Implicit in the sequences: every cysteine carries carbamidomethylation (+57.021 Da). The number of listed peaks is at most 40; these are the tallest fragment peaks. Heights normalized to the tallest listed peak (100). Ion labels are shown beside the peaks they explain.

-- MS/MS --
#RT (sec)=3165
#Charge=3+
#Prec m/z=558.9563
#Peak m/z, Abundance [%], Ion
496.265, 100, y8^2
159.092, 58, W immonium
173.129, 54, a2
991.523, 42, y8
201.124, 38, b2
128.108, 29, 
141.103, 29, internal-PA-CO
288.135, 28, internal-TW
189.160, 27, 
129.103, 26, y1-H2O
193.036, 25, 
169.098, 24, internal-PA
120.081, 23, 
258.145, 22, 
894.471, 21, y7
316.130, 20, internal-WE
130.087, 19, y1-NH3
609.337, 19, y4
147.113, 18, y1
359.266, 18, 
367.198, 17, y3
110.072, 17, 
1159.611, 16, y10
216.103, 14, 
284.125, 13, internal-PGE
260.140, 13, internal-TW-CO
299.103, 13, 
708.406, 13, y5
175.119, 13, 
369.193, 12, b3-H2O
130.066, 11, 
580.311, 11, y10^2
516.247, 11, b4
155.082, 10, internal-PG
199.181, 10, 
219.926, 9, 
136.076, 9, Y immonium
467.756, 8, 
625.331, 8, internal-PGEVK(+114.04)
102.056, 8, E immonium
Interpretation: VTWEPAPGEVK(+114.04)GYK 0.99
Mods: a diglycine remnant of ubiquitin on K11
Monoisotopic mass: 1673.8413 Da
Matched intensity: 73%
Bonds covered: 8 of 13
From protein: Collagen alpha-1(XII) chain (COL12A1, Q99715)
Species: Homo sapiens
Precursor neutral mass: 1673.847 Da

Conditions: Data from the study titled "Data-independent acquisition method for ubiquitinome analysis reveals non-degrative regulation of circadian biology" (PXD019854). Organism: Homo sapiens. Experimental condition: strain: U2OS; material: cells; treatment: MG132 (proteasome inhibitor); dose: 10 µM; time: 4 h; medium: DMEM with 10% fetal bovine serum; extract: diGly (K-ε-GG) antibody enrichment; fraction: pool P2. Digest: trypsin. Tandem mass spectra were obtained on Q Exactive by means of HCD fragmentation.